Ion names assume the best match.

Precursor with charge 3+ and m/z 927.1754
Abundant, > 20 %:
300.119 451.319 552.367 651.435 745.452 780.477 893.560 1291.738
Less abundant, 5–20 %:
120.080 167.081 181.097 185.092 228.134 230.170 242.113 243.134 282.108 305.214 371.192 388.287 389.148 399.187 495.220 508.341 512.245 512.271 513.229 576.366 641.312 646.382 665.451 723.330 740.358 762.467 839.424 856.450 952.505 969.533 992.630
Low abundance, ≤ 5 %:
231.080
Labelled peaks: y1 = 451.319; y2 = 552.367; y3 = 651.435; y4 = 780.477; y5 = 893.560; y6 = 992.630; y9 = 1291.738; b2 = 228.134; b8 = 856.450; b9 = 969.533; y4-H2O = 762.467; b5-H2O = 512.245; b5-NH3 = 513.229; b7-NH3 = 740.358; b8-NH3 = 839.424; b9-NH3 = 952.505; int PS-H2O = 167.081; int PS = 185.092; int LE = 243.134; int PSD-H2O = 282.108; int PSD = 300.119; int PSDV = 399.187; int PSDVL = 512.271; int PSDVLE = 641.312; intact tag = 305.214
Possible identities:
  LNSNTQVVLLSATM[Oxidation]PSDVLEVTK[TMTpro] (0.90)
Modified residues: oxidation on M14 and a TMTpro tag on K23
Mass error: +1.2 ppm
Backbone bonds with an ion: 10 of 22
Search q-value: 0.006
Order taken from the database: L1-N2, S3-V8, L10-M14, P15-D17

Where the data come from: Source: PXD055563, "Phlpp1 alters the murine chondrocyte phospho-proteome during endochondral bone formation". The sample analysed here came from Mus musculus. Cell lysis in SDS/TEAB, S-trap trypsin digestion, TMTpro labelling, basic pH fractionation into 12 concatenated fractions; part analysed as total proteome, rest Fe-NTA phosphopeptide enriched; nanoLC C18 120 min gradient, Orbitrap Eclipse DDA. Sample conditions: material: chondrocytes; extract: phosphopeptide enriched (Fe-NTA); fraction: 04. Digest: trypsin.